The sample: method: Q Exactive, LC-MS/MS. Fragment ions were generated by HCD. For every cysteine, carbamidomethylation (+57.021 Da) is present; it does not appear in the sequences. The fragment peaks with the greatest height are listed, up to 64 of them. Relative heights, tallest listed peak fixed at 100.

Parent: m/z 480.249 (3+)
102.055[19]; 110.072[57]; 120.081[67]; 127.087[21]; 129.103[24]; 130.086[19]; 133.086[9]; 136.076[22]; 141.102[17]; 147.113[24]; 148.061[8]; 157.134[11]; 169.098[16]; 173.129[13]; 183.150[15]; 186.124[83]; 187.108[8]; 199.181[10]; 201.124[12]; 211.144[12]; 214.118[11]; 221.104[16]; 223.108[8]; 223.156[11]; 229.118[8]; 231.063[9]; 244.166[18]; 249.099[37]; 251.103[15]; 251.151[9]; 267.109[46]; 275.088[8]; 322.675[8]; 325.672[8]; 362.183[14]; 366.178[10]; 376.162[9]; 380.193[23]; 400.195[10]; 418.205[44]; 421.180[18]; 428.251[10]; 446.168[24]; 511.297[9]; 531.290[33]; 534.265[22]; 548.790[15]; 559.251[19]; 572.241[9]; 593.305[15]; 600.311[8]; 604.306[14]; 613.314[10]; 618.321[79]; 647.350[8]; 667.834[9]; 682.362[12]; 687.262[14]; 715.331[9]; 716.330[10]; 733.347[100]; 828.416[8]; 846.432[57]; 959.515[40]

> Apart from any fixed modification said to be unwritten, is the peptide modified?
None to report.

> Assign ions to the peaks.
148.061 (y1 +E), 418.205 (y3 +RN), 531.290 (y4 +L), 618.321 (y5 +S), 733.347 (y6 +D), 846.432 (y7 +I), 959.515 (y8 +I), 548.790 (y9++ +H), 613.314 (y10++ +E), 214.118 (b2 +NV), 593.305 (b5 +EHI), 400.195 (y3-H2O), 600.311 (y5-H2O), 715.331 (y6-H2O), 828.416 (y7-H2O), 604.306 (y10-H2O++), 186.124 (a2), 173.129 (int(SL-CO)), 201.124 (int(SL)), 223.156 (int(HI-CO)), 229.118 (int(VE)), 249.099 (int(EH-H2O)), 251.151 (int(HI)), 267.109 (int(EH)), 362.183 (int(EHI-H2O)), 366.178 (int(VEH)), 380.193 (int(EHI)), 102.055 (imm E), 110.072 (imm H)

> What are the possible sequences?
NVEHIIDSLRNE [99%]

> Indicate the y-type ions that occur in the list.
y1, y3, y4, y5, y6, y7, y8, y9 and y10.